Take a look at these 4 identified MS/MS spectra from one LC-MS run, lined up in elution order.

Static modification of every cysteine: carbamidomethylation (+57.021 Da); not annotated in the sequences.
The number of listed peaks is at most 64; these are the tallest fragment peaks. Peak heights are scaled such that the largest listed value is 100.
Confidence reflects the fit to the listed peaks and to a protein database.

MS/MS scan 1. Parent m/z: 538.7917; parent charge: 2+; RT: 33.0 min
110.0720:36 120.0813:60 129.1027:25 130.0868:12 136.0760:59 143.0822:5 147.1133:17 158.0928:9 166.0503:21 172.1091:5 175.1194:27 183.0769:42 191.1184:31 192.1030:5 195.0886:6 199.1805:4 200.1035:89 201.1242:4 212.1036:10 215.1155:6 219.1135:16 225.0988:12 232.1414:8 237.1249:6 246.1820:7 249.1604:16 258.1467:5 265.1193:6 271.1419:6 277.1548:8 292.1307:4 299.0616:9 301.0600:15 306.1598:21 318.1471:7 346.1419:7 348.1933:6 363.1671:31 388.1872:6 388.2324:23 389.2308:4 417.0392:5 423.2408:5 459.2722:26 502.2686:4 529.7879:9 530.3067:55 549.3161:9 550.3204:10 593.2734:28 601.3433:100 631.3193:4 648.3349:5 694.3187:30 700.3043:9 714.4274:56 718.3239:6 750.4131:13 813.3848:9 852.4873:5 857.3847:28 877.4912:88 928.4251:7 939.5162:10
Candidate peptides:
#1 AQYLAAAGVGR - high
Precursor error: -8.0 ppm
Intensity explained: 56%
Order taken from the database: A1-Q2, G8-V9
Ions assigned: 601.3433 -> y7, 200.1035 -> b2, 877.4912 -> y9, 136.0760 -> Imm-Y, 714.4274 -> y8, 530.3067 -> y6, 183.0769 -> b2-NH3, 363.1671 -> b3, 175.1194 -> y1, 459.2722 -> y5, 388.2324 -> y4, 249.1604 -> int YL-CO, 158.0928 -> y1-NH3, 529.7879 -> parent-H2O 2+, 232.1414 -> y2, 277.1548 -> int YL, 346.1419 -> b3-NH3, 348.1933 -> int YLA, 271.1419 -> int AAAG, 215.1155 -> y2-NH3, 172.1091 -> a2, 143.0822 -> int AA, 292.1307 -> int QY

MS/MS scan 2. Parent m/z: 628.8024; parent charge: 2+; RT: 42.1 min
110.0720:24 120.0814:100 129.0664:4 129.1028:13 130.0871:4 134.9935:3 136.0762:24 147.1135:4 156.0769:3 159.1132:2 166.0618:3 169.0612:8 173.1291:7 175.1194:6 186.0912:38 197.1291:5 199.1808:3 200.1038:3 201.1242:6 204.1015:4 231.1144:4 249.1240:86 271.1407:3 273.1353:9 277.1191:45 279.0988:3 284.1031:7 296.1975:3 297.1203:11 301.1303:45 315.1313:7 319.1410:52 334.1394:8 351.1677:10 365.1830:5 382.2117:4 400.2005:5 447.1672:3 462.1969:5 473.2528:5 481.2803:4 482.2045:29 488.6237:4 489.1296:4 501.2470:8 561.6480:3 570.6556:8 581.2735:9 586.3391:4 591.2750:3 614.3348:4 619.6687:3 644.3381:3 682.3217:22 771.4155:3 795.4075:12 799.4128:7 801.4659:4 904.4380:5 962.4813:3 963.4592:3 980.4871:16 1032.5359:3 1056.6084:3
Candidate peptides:
#1 FEGQITVYHY - very high
Precursor error: +2.3 ppm
Intensity explained: 70%
Order taken from the database: F1-E2, H9-Y10
Ions assigned: 120.0814 -> Imm-F, 249.1240 -> a2, 319.1410 -> y2, 301.1303 -> y2-H2O, 277.1191 -> b2, 482.2045 -> y3, 136.0762 -> Imm-Y, 110.0720 -> Imm-H, 682.3217 -> y5, 980.4871 -> y8, 795.4075 -> y6, 297.1203 -> int EGQ-H2O, 581.2735 -> y4, 501.2470 -> int TVYH, 334.1394 -> b3, 173.1291 -> int TV-CO, 315.1313 -> int EGQ, 201.1242 -> int TV, 400.2005 -> int VYH, 462.1969 -> b4, 962.4813 -> y8-H2O, 963.4592 -> y8-NH3

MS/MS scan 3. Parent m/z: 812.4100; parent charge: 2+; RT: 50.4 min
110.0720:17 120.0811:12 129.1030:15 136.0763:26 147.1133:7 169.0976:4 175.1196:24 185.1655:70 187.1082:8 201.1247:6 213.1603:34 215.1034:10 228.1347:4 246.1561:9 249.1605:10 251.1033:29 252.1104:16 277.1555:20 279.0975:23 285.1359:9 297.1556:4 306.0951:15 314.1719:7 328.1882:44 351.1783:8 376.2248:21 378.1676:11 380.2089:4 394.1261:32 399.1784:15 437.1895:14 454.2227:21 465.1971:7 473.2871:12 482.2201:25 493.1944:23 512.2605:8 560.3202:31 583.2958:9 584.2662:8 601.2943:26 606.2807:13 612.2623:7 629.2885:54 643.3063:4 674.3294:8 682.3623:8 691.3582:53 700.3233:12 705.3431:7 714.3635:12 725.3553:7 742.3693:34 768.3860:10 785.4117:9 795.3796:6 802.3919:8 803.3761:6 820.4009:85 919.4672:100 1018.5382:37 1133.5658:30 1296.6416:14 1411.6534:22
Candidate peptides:
#1 LVDYDVVEMSNLAR - very high
Precursor error: +4.9 ppm
Intensity explained: 63%
Order taken from the database: L1-V2, N11-L12
Ions assigned: 919.4672 -> y8, 820.4009 -> y7, 185.1655 -> a2, 691.3582 -> y6, 328.1882 -> b3, 1018.5382 -> y9, 213.1603 -> b2, 394.1261 -> int DYD, 560.3202 -> y5, 1133.5658 -> y10, 251.1033 -> int DY-CO, 136.0763 -> Imm-Y, 175.1196 -> y1, 279.0975 -> int DY, 493.1944 -> int VDYD, 1411.6534 -> y12, 1296.6416 -> y11, 606.2807 -> b5, 473.2871 -> y4, 378.1676 -> int VDY, 215.1034 -> int VD, 246.1561 -> y2, 187.1082 -> int VD-CO, 802.3919 -> y7-H2O, 674.3294 -> y6-NH3, 705.3431 -> b6, 314.1719 -> int DVV, 803.3761 -> y7-NH3, 228.1347 -> int NL

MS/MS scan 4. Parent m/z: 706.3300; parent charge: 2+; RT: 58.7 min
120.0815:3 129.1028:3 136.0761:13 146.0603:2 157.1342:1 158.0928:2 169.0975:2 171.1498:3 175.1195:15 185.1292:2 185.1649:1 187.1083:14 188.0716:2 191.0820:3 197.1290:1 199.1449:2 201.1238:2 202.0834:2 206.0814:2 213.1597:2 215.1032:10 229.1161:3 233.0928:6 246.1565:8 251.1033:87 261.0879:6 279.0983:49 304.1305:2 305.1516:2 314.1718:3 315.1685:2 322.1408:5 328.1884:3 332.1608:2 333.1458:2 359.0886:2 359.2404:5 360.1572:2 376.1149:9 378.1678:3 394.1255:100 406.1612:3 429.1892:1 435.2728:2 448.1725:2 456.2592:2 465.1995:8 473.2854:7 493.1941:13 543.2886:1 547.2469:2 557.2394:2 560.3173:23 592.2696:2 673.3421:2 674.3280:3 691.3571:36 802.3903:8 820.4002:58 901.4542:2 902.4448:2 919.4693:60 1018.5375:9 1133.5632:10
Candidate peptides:
#1 DYDVVEMSNLAR - very high
Precursor error: +0.4 ppm
Intensity explained: 90%
Order taken from the database: D1-Y2
Ions assigned: 394.1255 -> b3, 251.1033 -> a2, 919.4693 -> y8, 820.4002 -> y7, 279.0983 -> b2, 691.3571 -> y6, 560.3173 -> y5, 175.1195 -> y1, 187.1083 -> int DV-CO, 493.1941 -> b4, 136.0761 -> Imm-Y, 215.1032 -> int DV, 1133.5632 -> y10, 1018.5375 -> y9, 376.1149 -> b3-H2O, 465.1995 -> a4, 802.3903 -> y7-H2O, 246.1565 -> y2, 473.2854 -> y4, 261.0879 -> b2-H2O, 359.2404 -> y3, 674.3280 -> y6-NH3, 378.1678 -> int YDV, 314.1718 -> int DVV, 328.1884 -> int VVE, 171.1498 -> int VV-CO, 456.2592 -> y4-NH3, 673.3421 -> y6-H2O, 202.0834 -> int SN, 158.0928 -> y1-NH3, 315.1685 -> int SNL, 199.1449 -> int VV, 360.1572 -> int VEM, 901.4542 -> y8-H2O, 185.1292 -> int LA, 902.4448 -> y8-NH3, 157.1342 -> int LA-CO, 543.2886 -> y5-NH3

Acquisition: Derived from Homo sapiens. Fragmentation technique: HCD.